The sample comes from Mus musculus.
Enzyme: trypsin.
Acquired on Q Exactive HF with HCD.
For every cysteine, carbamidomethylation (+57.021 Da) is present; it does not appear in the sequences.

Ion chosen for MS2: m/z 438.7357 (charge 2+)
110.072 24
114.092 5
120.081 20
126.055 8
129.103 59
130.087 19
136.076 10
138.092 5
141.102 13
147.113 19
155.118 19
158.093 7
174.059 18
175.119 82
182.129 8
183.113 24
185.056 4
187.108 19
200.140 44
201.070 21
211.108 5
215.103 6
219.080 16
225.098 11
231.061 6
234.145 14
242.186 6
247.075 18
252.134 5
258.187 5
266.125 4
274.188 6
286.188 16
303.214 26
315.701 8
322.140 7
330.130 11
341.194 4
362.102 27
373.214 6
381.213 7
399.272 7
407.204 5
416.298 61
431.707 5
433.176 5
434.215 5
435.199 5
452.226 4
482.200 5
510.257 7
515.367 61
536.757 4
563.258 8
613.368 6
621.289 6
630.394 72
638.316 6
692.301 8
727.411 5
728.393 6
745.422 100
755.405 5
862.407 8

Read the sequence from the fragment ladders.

The precursor has m/z 438.7357 and charge 2+, which gives a neutral mass of 875.457 Da.

y ions, from the C-terminus, starting at water plus a proton (19.018):
y1 175.119: +156.101 = R
y2 274.188: +99.069 = V
y4 515.367: +241.179 = a gap, perhaps K + L/I
y5 630.394: +115.027 = D
y6 745.422: +115.028 = D
Remaining mass between the last y ion and MH+: 131.04 = M

Series: b; read from: N-terminus; start: a proton (1.007):
b2 247.075: +246.068 = a gap, perhaps D + M
b3 362.102: +115.027 = D

Partial sequence: MDD[241.179 Da]VR.

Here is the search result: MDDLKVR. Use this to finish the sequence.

The gap of 241.179 is LK, calculated 241.179.
The whole peptide comes to 875.453 Da, against 875.457 measured.

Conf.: 0.98
Ion assignments:
  745.422 y6
  175.119 y1
  630.394 y5
  515.367 y4
  362.102 b3
  247.075 b2
  219.080 a2
  315.701 y5(2+)
  158.093 y1-17
  231.061 int. DD
  373.214 y6(2+)
  242.186 int. LK
  613.368 y5-17
  728.393 y6-17
  274.188 y2
  727.411 y6-18
  258.187 y4(2+)
Likely co-fragmented peptide: NIQVSHQEFSK, charge 3, m/z 439.56; its peaks: y1 147.113, y2 234.145, y3 381.213, y4 510.257, y5 638.316, y7 862.407